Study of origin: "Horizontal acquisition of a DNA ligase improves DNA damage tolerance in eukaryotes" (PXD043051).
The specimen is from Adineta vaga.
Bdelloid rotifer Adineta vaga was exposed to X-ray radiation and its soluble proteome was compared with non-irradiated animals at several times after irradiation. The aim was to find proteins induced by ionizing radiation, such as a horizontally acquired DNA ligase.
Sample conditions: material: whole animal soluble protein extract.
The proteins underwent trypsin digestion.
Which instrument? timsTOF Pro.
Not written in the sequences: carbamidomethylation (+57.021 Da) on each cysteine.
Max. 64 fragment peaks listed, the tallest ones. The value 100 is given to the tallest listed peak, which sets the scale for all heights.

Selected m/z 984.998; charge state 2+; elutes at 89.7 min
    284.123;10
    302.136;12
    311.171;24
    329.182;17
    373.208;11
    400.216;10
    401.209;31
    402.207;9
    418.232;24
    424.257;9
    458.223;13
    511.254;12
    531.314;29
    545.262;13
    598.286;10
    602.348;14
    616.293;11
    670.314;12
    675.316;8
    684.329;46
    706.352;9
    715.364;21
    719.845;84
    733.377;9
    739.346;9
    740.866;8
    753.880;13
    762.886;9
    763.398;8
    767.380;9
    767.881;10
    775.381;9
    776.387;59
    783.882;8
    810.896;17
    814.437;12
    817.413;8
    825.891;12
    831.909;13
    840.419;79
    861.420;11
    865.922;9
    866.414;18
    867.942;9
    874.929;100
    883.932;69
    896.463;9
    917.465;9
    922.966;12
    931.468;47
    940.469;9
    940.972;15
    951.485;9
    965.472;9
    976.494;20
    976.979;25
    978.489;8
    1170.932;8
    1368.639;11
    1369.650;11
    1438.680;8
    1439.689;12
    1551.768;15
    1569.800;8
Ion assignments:
  418.232 y4
  531.314 y5
  602.348 y6
  931.468 y9
  302.136 b3
  401.209 b4
  458.223 b5
  545.262 b6
  616.293 b7
  715.364 b8
  814.437 b9
  951.485 b10
  684.329 b14^2+
  1438.680 b15
  719.845 b15^2+
  1551.768 b16
  776.387 b16^2+
  840.419 b17^2+
  883.932 b18^2+
  940.469 b19^2+
  400.216 y4-H2O
  940.972 y19-NH3^2+
  284.123 b3-H2O
  598.286 b7-H2O
  675.316 b14-H2O^2+
  767.380 b16-H2O^2+
  831.909 b17-NH3^2+
  874.929 b18-H2O^2+
  373.208 a4
  976.494 precursor-NH3^2+
  311.171 LQS-H2O internal
  329.182 LQS internal
  767.881 b16-H2O^2+ iso1
  1439.689 b15 iso1
Candidate sequences: {"ATEVGSAVVHSAEEALQSLA": "99%"}
Modified residues: none; Matched intensity: 73%; Backbone bonds with an ion: 15 of 19; Residues the ladder does not order: A1-E3, A12-E14